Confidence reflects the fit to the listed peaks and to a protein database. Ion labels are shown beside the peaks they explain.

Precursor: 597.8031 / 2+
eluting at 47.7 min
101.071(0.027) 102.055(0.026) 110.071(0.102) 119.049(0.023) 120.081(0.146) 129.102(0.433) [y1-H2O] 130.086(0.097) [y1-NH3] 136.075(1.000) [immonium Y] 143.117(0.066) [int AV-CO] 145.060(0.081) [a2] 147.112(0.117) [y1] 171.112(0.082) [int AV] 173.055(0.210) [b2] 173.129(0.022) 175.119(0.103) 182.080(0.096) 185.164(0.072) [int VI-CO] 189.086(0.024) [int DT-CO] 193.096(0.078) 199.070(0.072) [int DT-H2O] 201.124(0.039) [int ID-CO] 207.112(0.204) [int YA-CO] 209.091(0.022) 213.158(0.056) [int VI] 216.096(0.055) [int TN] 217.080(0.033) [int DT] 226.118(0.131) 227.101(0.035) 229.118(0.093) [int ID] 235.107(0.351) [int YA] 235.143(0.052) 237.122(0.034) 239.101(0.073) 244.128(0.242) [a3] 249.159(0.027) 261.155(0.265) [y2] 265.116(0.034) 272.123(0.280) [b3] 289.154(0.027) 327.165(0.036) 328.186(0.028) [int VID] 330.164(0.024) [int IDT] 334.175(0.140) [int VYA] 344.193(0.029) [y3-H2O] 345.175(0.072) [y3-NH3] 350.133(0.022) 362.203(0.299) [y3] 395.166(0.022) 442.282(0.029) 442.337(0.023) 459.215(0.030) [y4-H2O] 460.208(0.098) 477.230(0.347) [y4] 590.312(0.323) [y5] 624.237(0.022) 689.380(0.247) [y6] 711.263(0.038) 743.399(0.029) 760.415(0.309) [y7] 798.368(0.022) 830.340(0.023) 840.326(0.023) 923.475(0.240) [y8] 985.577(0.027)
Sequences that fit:
  DGVYAVIDTNK: 0.99
PTMs: none
Formula: C52H83N13O19
Mass error: -1.0 ppm
Explained intensity: 80%
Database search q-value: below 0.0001
From protein: peptidylprolyl isomerase (HMPREF9195_00363, A0AA87TFK2)
Order not shown by the fragments: D1-G2

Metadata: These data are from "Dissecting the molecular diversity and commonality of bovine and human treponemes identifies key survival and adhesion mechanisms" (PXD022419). Sample details: material: cell pellet. Proteins were cut into peptides with trypsin. Spectrometer: Q Exactive.